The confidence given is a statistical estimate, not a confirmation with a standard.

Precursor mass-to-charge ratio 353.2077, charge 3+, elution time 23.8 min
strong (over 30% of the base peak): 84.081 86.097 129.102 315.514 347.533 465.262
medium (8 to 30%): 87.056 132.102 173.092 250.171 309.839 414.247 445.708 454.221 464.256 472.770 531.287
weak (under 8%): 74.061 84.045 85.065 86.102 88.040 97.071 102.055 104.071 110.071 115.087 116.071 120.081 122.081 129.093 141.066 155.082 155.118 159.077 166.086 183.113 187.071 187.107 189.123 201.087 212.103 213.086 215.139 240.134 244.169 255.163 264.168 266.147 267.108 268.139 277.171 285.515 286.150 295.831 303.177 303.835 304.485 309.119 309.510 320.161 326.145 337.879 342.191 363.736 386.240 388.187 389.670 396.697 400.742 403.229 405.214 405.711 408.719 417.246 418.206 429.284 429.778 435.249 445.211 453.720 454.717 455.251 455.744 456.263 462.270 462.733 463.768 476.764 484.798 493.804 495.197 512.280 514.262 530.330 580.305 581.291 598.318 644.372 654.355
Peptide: REKLQRDL
Posterior probability: 85%
Other possibilities: KERLQQQK 10%
Modifications: none; Calculated monoisotopic mass: 1056.6040 Da; Precursor mass error: -2.6 ppm
Marked peaks, taking the likeliest candidate: Imm-E-H2O (84.05), Imm-K-NH3 (84.08), Imm-L/I (86.10), Imm-D (88.04), Imm-E (102.06), y1 (132.10), b4-H2O^2 (255.16), b4^2 (264.17), y4^2 (266.15), b2-H2O (268.14), b2 (286.15), prec-NH3^3 (347.53), y3 (403.23), b3 (414.25), b7-NH3^2 (455.25), y4-NH3 (514.26), y4 (531.29), y5 (644.37)

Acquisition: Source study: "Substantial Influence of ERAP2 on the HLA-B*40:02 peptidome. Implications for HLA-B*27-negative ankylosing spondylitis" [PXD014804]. Biological source: Homo sapiens. Conditions of this sample: strain: HMy2.C1R transfected with HLA-B*40:02; material: B lymphoblastoid cells; extract: HLA class I-bound peptides (W6/32 immunoaffinity, acid elution). The experiment did not involve protease digestion of the sample. Data were collected with HCD fragmentation on Q Exactive.